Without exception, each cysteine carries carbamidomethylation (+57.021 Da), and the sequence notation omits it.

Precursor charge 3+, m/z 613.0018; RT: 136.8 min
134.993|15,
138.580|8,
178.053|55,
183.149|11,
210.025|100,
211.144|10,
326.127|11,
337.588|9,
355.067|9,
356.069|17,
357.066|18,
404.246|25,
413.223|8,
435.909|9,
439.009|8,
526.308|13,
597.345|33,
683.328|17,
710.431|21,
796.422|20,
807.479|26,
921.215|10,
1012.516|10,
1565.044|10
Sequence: MGHPIFLFSPLAIHTR
Assignment confidence: secure
Mods: none; Mass error: -1.8 ppm; Backbone bonds with an ion: 8 of 15; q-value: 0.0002; Observed mass: 1835.984 Da
Fragment annotation: y5 (597.345); y7 (807.479); y7++ (404.246); y6 (710.431); b7 (796.422); b6 (683.328); y4 (526.308); b3 (326.127); b9-H2O (1012.516); y3 (413.223)

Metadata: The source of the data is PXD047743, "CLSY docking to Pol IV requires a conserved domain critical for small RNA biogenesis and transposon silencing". Biological source: Arabidopsis thaliana. Experimental condition: material: flowers, immunoprecipitated. The proteins had been digested by trypsin. These spectra were measured on Q Exactive.